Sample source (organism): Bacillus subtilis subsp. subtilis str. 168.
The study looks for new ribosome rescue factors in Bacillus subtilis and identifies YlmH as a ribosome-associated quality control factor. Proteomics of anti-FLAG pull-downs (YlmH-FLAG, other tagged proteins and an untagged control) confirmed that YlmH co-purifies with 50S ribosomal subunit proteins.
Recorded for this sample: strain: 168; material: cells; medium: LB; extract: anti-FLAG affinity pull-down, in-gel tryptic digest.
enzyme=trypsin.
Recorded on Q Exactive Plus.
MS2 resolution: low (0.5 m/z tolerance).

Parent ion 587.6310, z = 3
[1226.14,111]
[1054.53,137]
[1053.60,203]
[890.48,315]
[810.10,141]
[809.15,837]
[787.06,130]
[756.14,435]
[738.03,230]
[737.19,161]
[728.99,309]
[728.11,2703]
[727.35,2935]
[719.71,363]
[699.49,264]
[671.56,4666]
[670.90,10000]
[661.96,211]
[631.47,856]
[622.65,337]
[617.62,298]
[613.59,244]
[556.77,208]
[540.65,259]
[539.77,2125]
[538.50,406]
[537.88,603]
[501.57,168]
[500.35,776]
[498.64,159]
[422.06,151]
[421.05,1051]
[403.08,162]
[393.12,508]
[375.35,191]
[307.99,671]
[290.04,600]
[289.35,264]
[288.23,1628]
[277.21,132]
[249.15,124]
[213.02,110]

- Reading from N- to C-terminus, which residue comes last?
  R, that is, arginine.

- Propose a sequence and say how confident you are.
  GSYIYCPVHQLPDIR, 99%

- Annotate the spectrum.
  288.23 -> y2; 290.04 -> b3-H2O; 307.99 -> b3; 421.05 -> b4; 422.06 -> b4+i; 500.35 -> y4; 537.88 -> y9(2+); 539.77 -> y13(3+); 613.59 -> y5; 631.47 -> b11(2+); 661.96 -> y11-H2O(2+); 670.90 -> y11(2+); 727.35 -> y12(2+); 809.15 -> y13(2+)

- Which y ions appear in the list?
  y2, y4, y5, y9, y11, y12 and y13.